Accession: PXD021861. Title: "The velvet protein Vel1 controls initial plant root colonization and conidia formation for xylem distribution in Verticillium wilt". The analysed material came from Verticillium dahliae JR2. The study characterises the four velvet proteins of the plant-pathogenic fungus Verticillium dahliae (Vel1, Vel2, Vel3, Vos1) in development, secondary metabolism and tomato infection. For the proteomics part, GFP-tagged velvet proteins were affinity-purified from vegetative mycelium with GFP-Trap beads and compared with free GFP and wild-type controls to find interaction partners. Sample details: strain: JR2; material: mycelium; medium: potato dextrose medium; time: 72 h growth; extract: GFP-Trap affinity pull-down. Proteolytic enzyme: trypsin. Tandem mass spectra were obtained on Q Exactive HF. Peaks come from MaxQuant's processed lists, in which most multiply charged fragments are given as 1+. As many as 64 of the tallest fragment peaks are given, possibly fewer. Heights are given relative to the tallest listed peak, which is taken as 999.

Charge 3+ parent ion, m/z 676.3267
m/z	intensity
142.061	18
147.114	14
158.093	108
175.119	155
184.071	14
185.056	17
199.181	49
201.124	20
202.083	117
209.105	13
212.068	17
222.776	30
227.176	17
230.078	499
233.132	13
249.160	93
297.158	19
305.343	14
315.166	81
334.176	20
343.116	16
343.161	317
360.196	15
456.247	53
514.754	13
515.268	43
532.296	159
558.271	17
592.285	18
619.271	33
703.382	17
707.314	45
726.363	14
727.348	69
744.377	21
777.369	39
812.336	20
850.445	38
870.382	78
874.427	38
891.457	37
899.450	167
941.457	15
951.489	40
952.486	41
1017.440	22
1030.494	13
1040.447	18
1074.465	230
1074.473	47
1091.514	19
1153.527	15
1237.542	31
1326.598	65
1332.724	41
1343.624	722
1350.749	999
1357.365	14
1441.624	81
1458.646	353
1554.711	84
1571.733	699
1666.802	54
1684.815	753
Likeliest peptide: [Carbamidomethyl]-GDIIIDGGNSHFPDSNRR - medium
Precursor neutral mass: 2025.958 Da
Fragment annotation:
ion	m/z
y15+	1684.815
y12+	1343.624
y14+	1571.733
b2+	230.078
y13+	1458.646
b3+	343.161
y16++	899.450
y4+	532.296
y1+	175.119
a2+	202.083
y1-NH3+	158.093
y14-NH3+	1554.711
y13-NH3+	1441.624
a3+	315.166
y6-NH3+	727.348
y12-NH3+	1326.598
y15-H2O+	1666.802
b4+	456.247
int II-CO	199.181
y4-NH3+	515.268
y14-H2O++	777.369
y6+	744.377
b2-H2O+	212.068
int II	227.176
y9++	558.271
y6-H2O+	726.363
y8++	514.754